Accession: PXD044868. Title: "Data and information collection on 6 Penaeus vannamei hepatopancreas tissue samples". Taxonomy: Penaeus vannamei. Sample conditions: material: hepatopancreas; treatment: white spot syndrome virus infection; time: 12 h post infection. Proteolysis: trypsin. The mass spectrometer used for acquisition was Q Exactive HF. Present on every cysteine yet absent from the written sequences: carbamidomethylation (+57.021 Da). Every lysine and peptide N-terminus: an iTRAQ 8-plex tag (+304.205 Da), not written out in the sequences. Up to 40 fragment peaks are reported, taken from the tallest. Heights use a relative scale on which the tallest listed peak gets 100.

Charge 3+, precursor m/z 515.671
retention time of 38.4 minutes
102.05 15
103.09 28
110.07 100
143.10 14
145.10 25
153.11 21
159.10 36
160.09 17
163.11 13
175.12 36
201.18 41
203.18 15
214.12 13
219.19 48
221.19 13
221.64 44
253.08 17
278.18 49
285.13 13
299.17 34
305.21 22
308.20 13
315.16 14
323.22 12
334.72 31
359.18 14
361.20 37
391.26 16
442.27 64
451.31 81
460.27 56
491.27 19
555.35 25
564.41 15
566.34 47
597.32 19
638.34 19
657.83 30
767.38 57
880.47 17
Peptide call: HIILAEIK (99%)
Elemental formula: C58[13C]14H125N17[15N]2O17; Explained intensity: 37%; Cleavages seen: 5 of 7; Neutral mass: 1543.991 Da; Order not fixed by the main ion series: A5-I7
Assigned peaks:
102.05 15 [imm E]
103.09 28 [?]
110.07 100 [imm H]
143.10 14 [?]
145.10 25 [?]
153.11 21 [?]
159.10 36 [?]
160.09 17 [?]
163.11 13 [?]
175.12 36 [?]
201.18 41 [?]
203.18 15 [?]
214.12 13 [?]
219.19 48 [?]
221.19 13 [?]
221.64 44 [b1++]
253.08 17 [?]
278.18 49 [b2++]
285.13 13 [?]
299.17 34 [?]
305.21 22 [whole tag]
308.20 13 [?]
315.16 14 [?]
323.22 12 [?]
334.72 31 [b3++]
359.18 14 [?]
361.20 37 [?]
391.26 16 [b4++]
442.27 64 [b1]
451.31 81 [y1]
460.27 56 [?]
491.27 19 [?]
555.35 25 [b2]
564.41 15 [?]
566.34 47 [?]
597.32 19 [?]
638.34 19 [?]
657.83 30 [?]
767.38 57 [?]
880.47 17 [?]